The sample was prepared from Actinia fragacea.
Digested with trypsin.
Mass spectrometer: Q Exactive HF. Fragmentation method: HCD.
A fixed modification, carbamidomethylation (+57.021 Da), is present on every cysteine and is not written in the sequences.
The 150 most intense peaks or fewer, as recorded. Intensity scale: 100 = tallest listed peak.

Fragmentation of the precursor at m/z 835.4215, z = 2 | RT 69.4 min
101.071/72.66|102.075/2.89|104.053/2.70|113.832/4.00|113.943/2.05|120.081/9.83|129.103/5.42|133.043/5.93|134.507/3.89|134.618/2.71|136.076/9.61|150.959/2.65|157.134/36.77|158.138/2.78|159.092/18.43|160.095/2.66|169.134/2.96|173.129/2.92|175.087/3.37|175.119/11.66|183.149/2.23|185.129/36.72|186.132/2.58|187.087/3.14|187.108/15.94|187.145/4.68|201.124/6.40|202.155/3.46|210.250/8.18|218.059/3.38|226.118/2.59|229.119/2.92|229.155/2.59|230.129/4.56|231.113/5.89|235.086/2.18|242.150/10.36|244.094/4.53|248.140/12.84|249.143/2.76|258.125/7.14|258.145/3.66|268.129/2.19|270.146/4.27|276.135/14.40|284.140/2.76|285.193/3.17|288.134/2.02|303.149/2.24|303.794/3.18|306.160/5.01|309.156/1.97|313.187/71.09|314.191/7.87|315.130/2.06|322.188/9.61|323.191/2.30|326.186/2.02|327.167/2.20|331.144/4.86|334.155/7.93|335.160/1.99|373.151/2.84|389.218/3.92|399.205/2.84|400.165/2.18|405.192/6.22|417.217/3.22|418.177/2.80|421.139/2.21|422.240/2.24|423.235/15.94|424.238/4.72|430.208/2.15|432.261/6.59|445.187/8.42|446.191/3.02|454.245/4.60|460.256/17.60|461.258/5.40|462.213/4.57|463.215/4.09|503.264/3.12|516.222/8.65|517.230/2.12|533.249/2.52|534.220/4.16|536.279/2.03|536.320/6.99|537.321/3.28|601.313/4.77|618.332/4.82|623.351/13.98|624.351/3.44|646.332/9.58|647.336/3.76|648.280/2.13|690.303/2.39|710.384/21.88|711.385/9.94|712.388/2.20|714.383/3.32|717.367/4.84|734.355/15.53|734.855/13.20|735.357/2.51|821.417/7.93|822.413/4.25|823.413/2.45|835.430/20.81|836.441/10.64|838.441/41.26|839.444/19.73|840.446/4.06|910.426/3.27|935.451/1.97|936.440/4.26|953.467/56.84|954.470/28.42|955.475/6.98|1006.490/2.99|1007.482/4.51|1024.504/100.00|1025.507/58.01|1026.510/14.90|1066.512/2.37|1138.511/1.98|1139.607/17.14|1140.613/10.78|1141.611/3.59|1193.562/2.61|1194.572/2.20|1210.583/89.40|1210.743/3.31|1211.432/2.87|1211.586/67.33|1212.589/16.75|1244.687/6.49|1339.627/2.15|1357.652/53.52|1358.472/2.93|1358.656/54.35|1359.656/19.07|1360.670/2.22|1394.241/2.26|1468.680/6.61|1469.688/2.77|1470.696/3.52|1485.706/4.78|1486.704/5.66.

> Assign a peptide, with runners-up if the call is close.
- ALQFWADQSSLTFR, probability 99%

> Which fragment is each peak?
175.119: y1 | 322.188: y2 | 423.235: y3 | 536.320: y4 | 623.351: y5 | 710.384: y6 | 838.441: y7 | 953.467: y8 | 1024.504: y9 | 1210.583: y10 | 1357.652: y11 | 1485.706: y12 | 185.129: b2 | 313.187: b3 | 460.256: b4 | 646.332: b5 | 717.367: b6 | 821.417: y7-NH3 | 935.451: y8-H2O | 936.440: y8-NH3 | 1006.490: y9-H2O | 1007.482: y9-NH3 | 1193.562: y10-NH3 | 1468.680: y12-NH3 | 734.355: y12-H2O^2 | 157.134: a2 | 285.193: a3 | 432.261: a4 | 173.129: int SL-CO | 201.124: int SL | 230.129: int WA-CO | 242.150: int LQ | 244.094: int DQ | 248.140: int QF-CO | 258.125: int WA | 276.135: int QF | 306.160: int FW-CO | 315.130: int ADQ | 334.155: int FW | 373.151: int WAD | 389.218: int LQF | 405.192: int FWA | 462.213: int QFW | 533.249: int QFWA | 101.071: imm Q | 120.081: imm F | 159.092: imm W | 102.075: imm Q+i | 158.138: a2+i | 160.095: imm W+i | 186.132: b2+i | 249.143: int QF-CO+i | 314.191: b3+i | 323.191: y2+i | 335.160: int FW+i | 424.238: y3+i | 461.258: b4+i | 537.321: y4+i | 624.351: y5+i | 647.336: b5+i | 711.385: y6+i | 712.388: y6+2i | 734.855: y12-H2O^2+i | 735.357: y12-H2O^2+2i | 839.444: y7+i | 840.446: y7+2i | 954.470: y8+i | 955.475: y8+2i | 1025.507: y9+i | 1026.510: y9+2i | 1194.572: y10-NH3+i | 1211.586: y10+i | 1212.589: y10+2i | 1358.656: y11+i | 1359.656: y11+2i | 1360.670: y11+3i | 1469.688: y12-NH3+i | 1470.696: y12-NH3+2i | 1486.704: y12+i

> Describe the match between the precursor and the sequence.
The expected m/z is 835.4203, making the error +1.5 ppm.

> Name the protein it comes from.
50 kDa hatching enzyme-like (LOC116286565, A0A6P8GZR6, Actinia tenebrosa), residues 124 to 137 (not unique: other genes encoding it, 1).

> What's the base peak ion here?
That's y9 at m/z 1024.504, in other words the last 9 residues (ADQSSLTFR), charge 1+.

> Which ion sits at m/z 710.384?
The ion observed at m/z 710.384 is y6. It represents the last 6 residues (SSLTFR), charge 1+.